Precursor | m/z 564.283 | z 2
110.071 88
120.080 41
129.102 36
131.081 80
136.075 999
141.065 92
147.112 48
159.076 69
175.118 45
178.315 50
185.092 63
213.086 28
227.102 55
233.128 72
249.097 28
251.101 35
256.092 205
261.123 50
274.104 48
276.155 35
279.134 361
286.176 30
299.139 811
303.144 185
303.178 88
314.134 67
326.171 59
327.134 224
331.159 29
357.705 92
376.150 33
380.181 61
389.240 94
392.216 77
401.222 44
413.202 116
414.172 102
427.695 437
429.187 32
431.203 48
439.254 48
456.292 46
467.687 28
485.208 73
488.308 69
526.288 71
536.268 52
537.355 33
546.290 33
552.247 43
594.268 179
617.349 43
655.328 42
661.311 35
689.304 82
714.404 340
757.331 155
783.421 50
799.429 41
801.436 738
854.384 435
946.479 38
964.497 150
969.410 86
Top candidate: YYSPEVIQ[+0.9840]K
Match confidence: 99%
Elemental formula: C53H78N10O17 | Calculated monoisotopic mass: 1126.5546 Da | Backbone bonds with an ion: 8 of 8
Fragment assignments:
147.112 y1+
276.155 y2+
389.240 y3+
488.308 y4+
617.349 y5+
714.404 y6+
357.705 y6++
801.436 y7+
401.222 y7++
964.497 y8+
327.134 b2+
129.102 y1-H2O+
783.421 y7-H2O+
392.216 y7-H2O++
946.479 y8-H2O+
299.139 a2+
185.092 int SP
227.102 int PE
251.101 int YS
314.134 int SPE
326.171 int PEV
413.202 int SPEV
439.254 int PEVI
136.075 imm(Y)

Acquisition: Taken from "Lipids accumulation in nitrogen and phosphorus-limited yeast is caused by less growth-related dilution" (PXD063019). Species listed for the study: Yarrowia lipolytica and Rhodotorula toruloides. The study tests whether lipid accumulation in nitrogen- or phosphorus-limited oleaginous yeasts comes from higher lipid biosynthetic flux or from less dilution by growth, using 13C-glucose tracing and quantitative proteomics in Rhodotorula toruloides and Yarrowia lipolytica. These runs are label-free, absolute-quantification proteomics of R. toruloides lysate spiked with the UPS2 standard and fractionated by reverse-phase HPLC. The peptides result from digestion with trypsin. Fragmentation mode: HCD.